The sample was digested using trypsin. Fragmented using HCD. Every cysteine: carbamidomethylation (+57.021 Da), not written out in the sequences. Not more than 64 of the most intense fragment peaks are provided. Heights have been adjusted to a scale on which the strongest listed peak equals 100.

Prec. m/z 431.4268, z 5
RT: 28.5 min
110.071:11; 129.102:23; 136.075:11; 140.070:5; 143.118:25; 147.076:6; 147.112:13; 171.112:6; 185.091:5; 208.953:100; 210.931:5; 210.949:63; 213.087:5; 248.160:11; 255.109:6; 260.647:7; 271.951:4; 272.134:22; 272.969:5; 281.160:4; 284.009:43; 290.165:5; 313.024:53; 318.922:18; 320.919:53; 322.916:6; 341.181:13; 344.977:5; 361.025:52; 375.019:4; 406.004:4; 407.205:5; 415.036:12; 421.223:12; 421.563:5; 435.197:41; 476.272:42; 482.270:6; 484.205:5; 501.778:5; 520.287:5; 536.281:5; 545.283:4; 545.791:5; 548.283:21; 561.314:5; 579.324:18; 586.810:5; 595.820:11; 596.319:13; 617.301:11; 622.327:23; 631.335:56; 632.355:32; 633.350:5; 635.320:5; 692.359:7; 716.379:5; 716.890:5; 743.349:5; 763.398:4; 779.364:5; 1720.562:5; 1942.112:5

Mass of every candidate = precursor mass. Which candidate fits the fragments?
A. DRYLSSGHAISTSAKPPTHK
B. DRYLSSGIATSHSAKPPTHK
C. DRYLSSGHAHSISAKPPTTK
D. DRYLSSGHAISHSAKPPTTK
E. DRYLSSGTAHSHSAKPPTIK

B

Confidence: 0.99
Peak annotations: 110.071 immonium H | 129.102 y1-H2O | 136.075 immonium Y | 147.112 y1 | 255.109 b2-NH3 | 272.134 b2 | 281.160 y5-H2O^2 | 290.165 y5^2 | 407.205 a3 | 421.223 y12^3 | 435.197 b3 | 482.270 y4 | 501.778 y9^2 | 520.287 a4 | 536.281 y10-H2O^2 | 548.283 b4 | 561.314 y5-H2O | 579.324 y5 | 586.810 y11-H2O^2 | 595.820 y11^2 | 596.319 y11^2 isotope | 617.301 b5-H2O | 622.327 y12-H2O^2 | 631.335 y12^2 | 635.320 b5 | 716.379 y14^2 | 779.364 b7